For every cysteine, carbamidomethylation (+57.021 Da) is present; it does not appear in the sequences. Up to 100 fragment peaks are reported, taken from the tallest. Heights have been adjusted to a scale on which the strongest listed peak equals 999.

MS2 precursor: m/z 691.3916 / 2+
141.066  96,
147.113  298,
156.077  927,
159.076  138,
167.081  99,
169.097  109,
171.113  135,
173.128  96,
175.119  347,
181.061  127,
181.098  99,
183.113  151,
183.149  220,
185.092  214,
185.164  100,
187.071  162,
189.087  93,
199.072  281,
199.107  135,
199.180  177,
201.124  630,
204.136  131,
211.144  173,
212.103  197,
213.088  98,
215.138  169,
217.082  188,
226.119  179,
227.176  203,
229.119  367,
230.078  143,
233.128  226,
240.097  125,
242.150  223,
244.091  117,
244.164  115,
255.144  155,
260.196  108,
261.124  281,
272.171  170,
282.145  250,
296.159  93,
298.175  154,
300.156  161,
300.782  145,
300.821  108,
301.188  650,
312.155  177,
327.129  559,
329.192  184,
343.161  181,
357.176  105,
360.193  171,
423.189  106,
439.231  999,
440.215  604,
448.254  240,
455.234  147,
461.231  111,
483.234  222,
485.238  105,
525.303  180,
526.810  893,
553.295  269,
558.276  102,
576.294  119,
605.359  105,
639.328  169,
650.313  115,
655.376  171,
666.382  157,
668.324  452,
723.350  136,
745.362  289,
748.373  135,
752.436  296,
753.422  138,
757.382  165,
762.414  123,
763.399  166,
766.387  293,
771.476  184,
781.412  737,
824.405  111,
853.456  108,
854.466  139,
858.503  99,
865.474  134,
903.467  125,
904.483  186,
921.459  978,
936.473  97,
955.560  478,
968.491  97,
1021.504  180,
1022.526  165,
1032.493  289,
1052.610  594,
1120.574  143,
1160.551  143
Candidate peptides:
* ESLPPSPLLFPGK [99%]
PTMs: none | Chemical formula: C66H104N14O18 | Calculated monoisotopic mass: 1380.7653 Da | Error: +2.4 ppm | Share of listed intensity explained: 19% | Measured neutral mass: 1380.769 Da | Order taken from the database: E1-S2, P7-L9
Ions assigned:
| m/z | ion |
|---|---|
| 147.113 | y1 |
| 189.087 | a2 |
| 199.072 | b2-H2O |
| 204.136 | y2 |
| 217.082 | b2 |
| 301.188 | y3 |
| 312.155 | b3-H2O |
| 448.254 | y4 |
| 526.810 | y10^2 |
| 771.476 | y7 |
| 858.503 | y8 |
| 955.560 | y9 |
| 1052.610 | y10 |

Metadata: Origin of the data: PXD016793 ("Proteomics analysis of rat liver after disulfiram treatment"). Source species: Rattus norvegicus. Experimental condition: strain: Sprague-Dawley; material: liver; treatment: disulfiram; dose: 100 mg/kg body weight; medium: standard diet; time: 12 weeks. The digesting enzyme was trypsin. Peptides were fragmented with HCD and the spectra were recorded on Q Exactive.